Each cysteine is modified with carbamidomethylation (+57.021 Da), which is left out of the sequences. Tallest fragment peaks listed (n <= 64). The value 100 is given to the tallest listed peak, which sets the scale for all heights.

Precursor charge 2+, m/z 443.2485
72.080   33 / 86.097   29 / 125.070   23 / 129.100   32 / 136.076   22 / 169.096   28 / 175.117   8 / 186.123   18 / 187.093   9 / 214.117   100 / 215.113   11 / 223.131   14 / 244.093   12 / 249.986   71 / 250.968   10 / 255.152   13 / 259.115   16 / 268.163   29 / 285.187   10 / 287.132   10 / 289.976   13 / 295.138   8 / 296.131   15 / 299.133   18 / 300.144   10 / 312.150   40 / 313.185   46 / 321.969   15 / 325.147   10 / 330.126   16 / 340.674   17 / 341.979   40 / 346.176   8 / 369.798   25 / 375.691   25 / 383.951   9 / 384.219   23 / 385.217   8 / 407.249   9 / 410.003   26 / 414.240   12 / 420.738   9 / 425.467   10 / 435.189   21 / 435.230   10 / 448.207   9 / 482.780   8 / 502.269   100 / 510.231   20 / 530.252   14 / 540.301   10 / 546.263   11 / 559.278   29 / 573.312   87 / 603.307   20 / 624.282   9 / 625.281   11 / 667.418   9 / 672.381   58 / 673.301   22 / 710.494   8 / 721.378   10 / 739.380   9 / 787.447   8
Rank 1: VNVAGVNGR, very high
Molecular formula: C36H64N14O12
Order not shown by the fragments: V1-N2, N7-G8
Peaks accounted for: [(502.27, "y5"), (214.12, "b2"), (573.31, "y6"), (672.38, "y7"), (313.19, "b3"), (72.08, "immonium V"), (384.22, "b4"), (186.12, "a2"), (223.13, "y4^2+"), (215.11, "y2-NH3"), (285.19, "a3"), (540.30, "b6"), (346.18, "y3"), (175.12, "y1")]

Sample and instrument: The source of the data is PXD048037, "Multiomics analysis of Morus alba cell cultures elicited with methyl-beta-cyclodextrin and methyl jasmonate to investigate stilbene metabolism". The sample was obtained from Morus alba. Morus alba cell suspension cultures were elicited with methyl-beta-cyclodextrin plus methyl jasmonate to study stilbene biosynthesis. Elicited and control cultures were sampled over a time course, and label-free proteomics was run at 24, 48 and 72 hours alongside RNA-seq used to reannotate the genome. Lyophilized cells washed, phenol protein extraction, methanol/ammonium acetate precipitation, trypsin digestion, C18 cleanup; Agilent 1290 UHPLC with AdvanceBio Peptide mapping column, 3-40% ACN gradient, 6550 iFunnel Q-TOF, Auto MS/MS top 20, label-free. The digesting enzyme was trypsin. Tandem mass spectra were obtained on 6550 iFunnel Q-TOF LC/MS by means of CID fragmentation.